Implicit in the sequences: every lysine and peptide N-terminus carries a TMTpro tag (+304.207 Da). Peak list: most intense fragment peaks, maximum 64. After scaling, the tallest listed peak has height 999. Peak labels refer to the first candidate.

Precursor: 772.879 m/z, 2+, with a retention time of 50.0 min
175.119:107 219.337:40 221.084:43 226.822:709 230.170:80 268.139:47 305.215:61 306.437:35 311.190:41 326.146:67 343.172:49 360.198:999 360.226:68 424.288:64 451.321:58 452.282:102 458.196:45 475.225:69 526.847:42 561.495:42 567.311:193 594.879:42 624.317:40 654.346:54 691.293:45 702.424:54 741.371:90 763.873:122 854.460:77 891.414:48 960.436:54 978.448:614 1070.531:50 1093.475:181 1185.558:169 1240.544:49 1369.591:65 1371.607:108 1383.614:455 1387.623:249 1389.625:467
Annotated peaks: 175.119 = y1 +R | 360.198 = y3 +GQ | 475.225 = y4 +D | 691.293 = y6 +SE | 891.414 = y8 +SL | 978.448 = y9 +S | 1093.475 = y10 +N[Deamidated] | 452.282 = b1 +F | 567.311 = b2 +N[Deamidated] | 654.346 = b3 +S | 741.371 = b4 +S | 854.460 = b5 +L | 1070.531 = b7 +SE | 1185.558 = b8 +D | 343.172 = y3-NH3 | 458.196 = y4-NH3 | 960.436 = y9-H2O | 424.288 = a1 | 763.873 = precursor-H2O^2+ | 305.215 = intact tag
Proposed peptide: FN[Deamidated]SSLSEDGQR
Confidence in the match: 0.99
Monoisotopic mass: 1543.7439 Da | Cleavages seen: 8 of 10

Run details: Protease used: trypsin. Instrument of acquisition: Orbitrap Fusion Lumos.